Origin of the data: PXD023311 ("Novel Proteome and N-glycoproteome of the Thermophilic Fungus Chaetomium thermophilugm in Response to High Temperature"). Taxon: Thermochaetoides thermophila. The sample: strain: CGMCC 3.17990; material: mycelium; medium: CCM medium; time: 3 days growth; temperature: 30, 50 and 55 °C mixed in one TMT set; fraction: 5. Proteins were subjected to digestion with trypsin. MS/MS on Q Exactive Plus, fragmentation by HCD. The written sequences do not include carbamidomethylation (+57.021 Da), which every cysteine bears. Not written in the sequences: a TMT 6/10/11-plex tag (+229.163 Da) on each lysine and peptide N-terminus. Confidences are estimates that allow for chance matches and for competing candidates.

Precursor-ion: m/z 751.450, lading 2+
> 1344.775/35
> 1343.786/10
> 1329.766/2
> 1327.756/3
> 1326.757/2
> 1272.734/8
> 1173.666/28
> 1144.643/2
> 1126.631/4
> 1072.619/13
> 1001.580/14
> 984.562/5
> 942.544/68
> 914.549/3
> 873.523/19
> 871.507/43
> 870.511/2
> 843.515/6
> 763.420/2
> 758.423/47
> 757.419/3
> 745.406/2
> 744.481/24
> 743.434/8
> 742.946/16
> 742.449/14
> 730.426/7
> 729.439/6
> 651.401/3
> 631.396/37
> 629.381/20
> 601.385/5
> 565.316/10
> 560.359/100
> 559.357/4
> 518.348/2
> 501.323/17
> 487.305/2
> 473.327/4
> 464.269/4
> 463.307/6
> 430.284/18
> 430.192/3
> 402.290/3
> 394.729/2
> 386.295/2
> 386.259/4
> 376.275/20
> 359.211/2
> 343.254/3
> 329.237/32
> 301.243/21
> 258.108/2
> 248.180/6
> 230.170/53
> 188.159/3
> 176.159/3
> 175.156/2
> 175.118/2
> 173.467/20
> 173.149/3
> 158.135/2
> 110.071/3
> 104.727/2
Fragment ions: y(1) 376.275 | y(2) 463.307 | y(3) 560.359 | y(4) 631.396 | y(5) 744.481 | y(6) 873.523 | y(7) 1001.580 | y(8) 1072.619 | y(9) 1173.666 | b(1) 329.237 | b(2) 430.284 | b(3) 501.323 | b(4) 629.381 | b(5) 758.423 | b(6) 871.507 | b(7) 942.544 | b(9) 1126.631 | y(7)-NH3 984.562 | a(1) 301.243 | a(2) 402.290 | a(3) 473.327 | a(4) 601.385 | a(5) 730.426 | a(6) 843.515 | a(7) 914.549 | precursor-H2O^2 742.449 | int. QE 258.108 | int. TAQE 430.192 | tag ion 230.170 | precursor-H2O^2 iso1 742.946
ID: VTAQELAPSK
Confidence: near certain
Competing matches: none in contention
Mods: only the fixed ones | Theoretical neutral mass: 1500.8917 Da | Bond coverage: 9 of 9 | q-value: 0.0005 | Protein match: JmjC domain-containing protein (CTHT_0065950, G0SGD7) | Taxon: Chaetomium thermophilum